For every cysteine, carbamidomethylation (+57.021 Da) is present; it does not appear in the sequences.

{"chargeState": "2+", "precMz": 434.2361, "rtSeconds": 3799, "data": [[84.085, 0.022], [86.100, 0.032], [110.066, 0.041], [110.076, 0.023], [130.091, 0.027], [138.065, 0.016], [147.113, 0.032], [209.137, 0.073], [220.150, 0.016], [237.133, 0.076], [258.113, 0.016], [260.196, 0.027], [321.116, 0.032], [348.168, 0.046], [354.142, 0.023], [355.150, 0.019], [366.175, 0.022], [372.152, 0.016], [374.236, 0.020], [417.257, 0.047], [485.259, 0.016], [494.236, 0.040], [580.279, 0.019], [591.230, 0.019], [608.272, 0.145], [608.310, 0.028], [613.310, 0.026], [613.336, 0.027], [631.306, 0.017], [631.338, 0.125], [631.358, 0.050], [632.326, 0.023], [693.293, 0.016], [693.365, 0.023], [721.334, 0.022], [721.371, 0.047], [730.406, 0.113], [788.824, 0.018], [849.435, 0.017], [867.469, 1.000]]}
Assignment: HVEQNLK 0.99
Molecular formula: C37H62N12O12 | Cleavages seen: 6 of 6
Fragment ions: 867.469 (precursor), 608.272 (b5), 631.338 (y5), 730.406 (y6), 237.133 (b2), 209.137 (a2), 721.371 (b6), 348.168 (b3-H2O), 494.236 (b4), 147.113 (y1), 260.196 (y2), 613.336 (y5-H2O), 354.142 (internal-EQN-H2O), 693.365 (a6), 366.175 (b3), 374.236 (y3), 580.279 (a5), 372.152 (internal-EQN)

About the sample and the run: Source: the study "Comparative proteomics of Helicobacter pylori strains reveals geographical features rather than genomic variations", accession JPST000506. Recorded for this sample: organism: Helicobacter pylori. Digestion: trypsin.